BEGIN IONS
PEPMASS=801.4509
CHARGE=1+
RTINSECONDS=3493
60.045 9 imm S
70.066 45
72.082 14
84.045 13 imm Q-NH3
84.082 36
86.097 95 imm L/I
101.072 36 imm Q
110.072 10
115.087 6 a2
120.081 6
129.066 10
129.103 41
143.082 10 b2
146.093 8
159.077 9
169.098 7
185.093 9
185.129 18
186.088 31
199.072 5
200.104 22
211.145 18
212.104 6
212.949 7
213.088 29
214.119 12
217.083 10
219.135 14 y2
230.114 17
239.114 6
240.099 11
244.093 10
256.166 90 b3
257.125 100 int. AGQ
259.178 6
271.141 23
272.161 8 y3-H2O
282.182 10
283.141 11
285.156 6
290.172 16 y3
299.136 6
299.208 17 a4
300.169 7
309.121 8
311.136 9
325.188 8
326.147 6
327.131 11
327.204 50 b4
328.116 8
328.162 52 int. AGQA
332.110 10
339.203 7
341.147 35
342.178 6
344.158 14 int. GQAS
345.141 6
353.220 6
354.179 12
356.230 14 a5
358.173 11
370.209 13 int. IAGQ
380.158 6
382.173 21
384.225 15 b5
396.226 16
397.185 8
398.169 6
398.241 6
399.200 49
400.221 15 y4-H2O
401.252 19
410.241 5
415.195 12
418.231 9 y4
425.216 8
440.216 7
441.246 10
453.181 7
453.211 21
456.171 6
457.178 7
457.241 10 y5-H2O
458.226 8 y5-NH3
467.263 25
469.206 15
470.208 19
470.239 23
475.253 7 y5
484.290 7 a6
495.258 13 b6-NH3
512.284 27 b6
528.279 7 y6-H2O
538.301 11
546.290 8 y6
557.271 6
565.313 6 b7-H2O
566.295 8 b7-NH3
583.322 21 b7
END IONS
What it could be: {"AAIAGQASL": 0.99}
Mods: none
Calculated monoisotopic mass: 800.4392 Da
Explained intensity: 44%
Bonds covered: 6 of 8
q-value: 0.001
Taxon: Homo sapiens

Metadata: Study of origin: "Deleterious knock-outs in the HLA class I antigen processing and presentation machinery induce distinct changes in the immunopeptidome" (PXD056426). Organism of origin: Homo sapiens. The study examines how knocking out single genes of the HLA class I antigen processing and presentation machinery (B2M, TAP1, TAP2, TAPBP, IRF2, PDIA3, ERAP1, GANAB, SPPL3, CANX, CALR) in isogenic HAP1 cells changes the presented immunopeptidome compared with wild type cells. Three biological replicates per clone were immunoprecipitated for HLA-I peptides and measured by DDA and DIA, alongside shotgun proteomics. Experimental condition: strain: HAP1; material: cultured cells; extract: HLA class I immunopeptides (W6/32 immunoprecipitation). Protease digestion: not performed. Tandem mass spectra were obtained on Q Exactive HF by means of HCD fragmentation.